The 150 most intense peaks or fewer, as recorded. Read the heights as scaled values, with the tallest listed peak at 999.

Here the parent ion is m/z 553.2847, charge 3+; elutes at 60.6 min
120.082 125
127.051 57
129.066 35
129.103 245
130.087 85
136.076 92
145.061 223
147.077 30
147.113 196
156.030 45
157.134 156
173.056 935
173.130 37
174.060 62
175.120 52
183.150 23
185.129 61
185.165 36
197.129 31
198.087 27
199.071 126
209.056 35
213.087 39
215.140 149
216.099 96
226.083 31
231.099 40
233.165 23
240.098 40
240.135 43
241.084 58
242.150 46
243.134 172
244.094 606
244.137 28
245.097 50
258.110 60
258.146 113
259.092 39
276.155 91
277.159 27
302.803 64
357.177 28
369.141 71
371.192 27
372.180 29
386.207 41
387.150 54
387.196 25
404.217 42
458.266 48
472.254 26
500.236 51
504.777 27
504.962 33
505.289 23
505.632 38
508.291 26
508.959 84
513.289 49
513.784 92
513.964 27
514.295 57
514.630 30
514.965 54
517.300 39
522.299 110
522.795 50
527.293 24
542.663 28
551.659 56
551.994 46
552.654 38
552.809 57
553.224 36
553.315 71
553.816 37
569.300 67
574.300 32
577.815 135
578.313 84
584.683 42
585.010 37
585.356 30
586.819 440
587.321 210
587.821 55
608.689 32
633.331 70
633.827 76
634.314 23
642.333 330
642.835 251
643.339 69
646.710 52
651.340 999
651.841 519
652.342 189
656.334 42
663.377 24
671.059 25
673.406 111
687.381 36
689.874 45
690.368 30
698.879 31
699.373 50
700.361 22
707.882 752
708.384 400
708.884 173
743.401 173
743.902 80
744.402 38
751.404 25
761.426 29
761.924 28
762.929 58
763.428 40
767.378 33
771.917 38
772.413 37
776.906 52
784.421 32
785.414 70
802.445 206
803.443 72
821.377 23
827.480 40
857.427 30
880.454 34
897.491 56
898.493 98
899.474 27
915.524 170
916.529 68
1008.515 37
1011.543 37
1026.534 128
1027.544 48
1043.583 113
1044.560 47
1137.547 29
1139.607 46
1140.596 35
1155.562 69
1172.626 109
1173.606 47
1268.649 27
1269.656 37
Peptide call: DGALEEQIERLQEK (confidence 99%)
Modifications: none
Formula: C69H116N20O27
Calculated mass: 1656.8319 Da
Precursor error: +0.2 ppm
Share of listed intensity explained: 75%
Bond coverage: 13 of 13
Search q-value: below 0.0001
Protein match: Nuclear cap-binding protein subunit 1 (Ncbp1, Q3UYV9)
Residues: 685-698
Protein's organism: Mus musculus
Measured neutral mass: 1656.832 Da
Residues the ladder does not order: none
Peak annotations:
* 147.113 = y1
* 276.155 = y2
* 404.217 = y3
* 517.300 = y4
* 673.406 = y5
* 802.445 = y6
* 915.524 = y7
* 458.266 = y7++
* 1043.583 = y8
* 522.299 = y8++
* 1172.626 = y9
* 586.819 = y9++
* 651.340 = y10++
* 707.882 = y11++
* 472.254 = y11+++
* 743.401 = y12++
* 771.917 = y13++
* 173.056 = b2
* 244.094 = b3
* 357.177 = b4
* 129.103 = y1-H2O
* 130.087 = y1-NH3
* 258.146 = y2-H2O
* 386.207 = y3-H2O
* 785.414 = y6-NH3
* 898.493 = y7-NH3
* 513.289 = y8-H2O++
* 513.784 = y8-NH3++
* 577.815 = y9-H2O++
* 642.333 = y10-H2O++
* 698.879 = y11-H2O++
* 699.373 = y11-NH3++
* 226.083 = b3-H2O
* 145.061 = a2
* 216.099 = a3
* 129.066 = internal GA
* 157.134 = internal AL-CO
* 185.129 = internal AL
* 215.140 = internal LE-CO
* 231.099 = internal EE-CO
* 240.098 = internal EQ-H2O
* 241.084 = internal EE-H2O
* 242.150 = internal QI
* 243.134 = internal LE
* 258.110 = internal EQ
* 259.092 = internal EE
* 369.141 = internal EEQ-H2O
* 371.192 = internal EQI
* 372.180 = internal LEE
* 387.150 = internal EEQ
* 500.236 = internal LEEQ
* 527.293 = internal QIER
* 174.060 = b2 isotope
* 244.137 = internal LE isotope
* 245.097 = b3 isotope
* 277.159 = y2 isotope
* 578.313 = y9-H2O++ isotope
* 587.321 = y9++ isotope
* 587.821 = y9++ 2nd isotope
* 642.835 = y10-H2O++ isotope
* 643.339 = y10-H2O++ 2nd isotope
* 651.841 = y10++ isotope
* 652.342 = y10++ 2nd isotope
* 708.384 = y11++ isotope
* 708.884 = y11++ 2nd isotope
* 743.902 = y12++ isotope
* 744.402 = y12++ 2nd isotope
* 772.413 = y13++ isotope
* 803.443 = y6 isotope
* 916.529 = y7 isotope

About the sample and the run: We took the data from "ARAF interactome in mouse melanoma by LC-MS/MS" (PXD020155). The sample was obtained from Mus musculus. Experimental condition: strain: NRAS-mutated mouse melanoma cells; material: cultured melanoma cells; medium: HAM F-12 with 10% fetal bovine serum; extract: anti-ARAF immunoprecipitation, on-bead tryptic digest. Peptides were generated by digestion with trypsin. Tandem mass spectra were obtained on Q Exactive HF-X by means of HCD fragmentation.